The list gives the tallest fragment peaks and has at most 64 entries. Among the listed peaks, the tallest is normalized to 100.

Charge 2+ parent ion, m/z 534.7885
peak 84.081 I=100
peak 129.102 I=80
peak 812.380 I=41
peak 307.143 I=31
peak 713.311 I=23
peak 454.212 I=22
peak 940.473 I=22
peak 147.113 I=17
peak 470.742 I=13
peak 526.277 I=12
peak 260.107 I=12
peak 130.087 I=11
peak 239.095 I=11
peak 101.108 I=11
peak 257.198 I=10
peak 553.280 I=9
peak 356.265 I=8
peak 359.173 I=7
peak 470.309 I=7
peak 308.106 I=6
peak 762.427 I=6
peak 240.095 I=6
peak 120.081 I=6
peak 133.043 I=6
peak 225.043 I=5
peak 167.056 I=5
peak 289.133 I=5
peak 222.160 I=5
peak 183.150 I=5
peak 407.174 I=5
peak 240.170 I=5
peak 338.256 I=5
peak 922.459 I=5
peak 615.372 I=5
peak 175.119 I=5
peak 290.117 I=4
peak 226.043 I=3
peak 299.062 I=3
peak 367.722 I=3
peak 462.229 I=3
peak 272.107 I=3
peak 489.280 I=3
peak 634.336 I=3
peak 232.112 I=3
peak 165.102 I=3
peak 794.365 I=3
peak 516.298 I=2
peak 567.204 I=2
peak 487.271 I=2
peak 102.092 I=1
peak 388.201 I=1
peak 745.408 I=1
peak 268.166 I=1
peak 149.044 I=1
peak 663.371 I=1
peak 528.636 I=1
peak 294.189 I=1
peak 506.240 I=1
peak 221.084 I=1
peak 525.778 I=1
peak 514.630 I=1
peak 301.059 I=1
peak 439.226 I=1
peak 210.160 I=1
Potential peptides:
1. KKVC(+57.02)VFC(+57.02)K (prob. 99%)
Mods: carbamidomethylation on C4 and carbamidomethylation on C7; Formula: C47H81N13O11S2; Calculated monoisotopic mass: 1067.5620 Da; Precursor error: +0.4 ppm; Share of listed intensity explained: 84%; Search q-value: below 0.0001; From protein: Small ribosomal subunit protein bS18B (rpsR2, Q0RAR6); Residues: 6-13; Organism: Frankia alni; Measured neutral mass: 1067.562 Da; Order not fixed by the main ion series: none
Explained peaks:
peak 84.081 I=100 (immonium K-NH3)
peak 129.102 I=80 (y1-H2O)
peak 812.380 I=41 (y6)
peak 307.143 I=31 (y2)
peak 713.311 I=23 (y5)
peak 454.212 I=22 (y3)
peak 940.473 I=22 (y7)
peak 147.113 I=17 (y1)
peak 470.742 I=13 (y7++)
peak 526.277 I=12 (prec-NH3++)
peak 260.107 I=12 (internal-VC(+57.02))
peak 130.087 I=11 (y1-NH3)
peak 239.095 I=11 (unknown)
peak 101.108 I=11 (a1)
peak 257.198 I=10 (b2)
peak 553.280 I=9 (y4)
peak 356.265 I=8 (b3)
peak 359.173 I=7 (internal-VC(+57.02)V)
peak 470.309 I=7 (unknown)
peak 308.106 I=6 (internal-FC(+57.02))
peak 762.427 I=6 (b6)
peak 240.095 I=6 (unknown)
peak 120.081 I=6 (immonium F)
peak 133.043 I=6 (immonium C(cam))
peak 225.043 I=5 (unknown)
peak 167.056 I=5 (unknown)
peak 289.133 I=5 (y2-H2O)
peak 222.160 I=5 (unknown)
peak 183.150 I=5 (unknown)
peak 407.174 I=5 (internal-C(+57.02)VF)
peak 240.170 I=5 (b2-NH3)
peak 338.256 I=5 (b3-H2O)
peak 922.459 I=5 (b7)
peak 615.372 I=5 (unknown)
peak 175.119 I=5 (unknown)
peak 290.117 I=4 (y2-NH3)
peak 226.043 I=3 (unknown)
peak 299.062 I=3 (unknown)
peak 367.722 I=3 (unknown)
peak 462.229 I=3 (y7-NH3++)
peak 272.107 I=3 (unknown)
peak 489.280 I=3 (unknown)
peak 634.336 I=3 (unknown)
peak 232.112 I=3 (internal-VC(+57.02)-CO)
peak 165.102 I=3 (unknown)
peak 794.365 I=3 (unknown)
peak 516.298 I=2 (b4)
peak 567.204 I=2 (internal-C(+57.02)VFC(+57.02))
peak 487.271 I=2 (internal-KVC(+57.02)V)
peak 102.092 I=1 (unknown)
peak 388.201 I=1 (internal-KVC(+57.02))
peak 745.408 I=1 (b6-NH3)
peak 268.166 I=1 (unknown)
peak 149.044 I=1 (unknown)
peak 663.371 I=1 (unknown)
peak 528.636 I=1 (unknown)
peak 294.189 I=1 (unknown)
peak 506.240 I=1 (internal-VC(+57.02)VF)
peak 221.084 I=1 (unknown)
peak 525.778 I=1 (prec-H2O++)
peak 514.630 I=1 (unknown)
peak 301.059 I=1 (unknown)
peak 439.226 I=1 (unknown)
peak 210.160 I=1 (unknown)

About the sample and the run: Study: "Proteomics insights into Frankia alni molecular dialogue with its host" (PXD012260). Origin (species): Frankia alni ACN14a. Recorded for this sample: strain: ACN14a. The protease used was trypsin. The instrument was Q Exactive.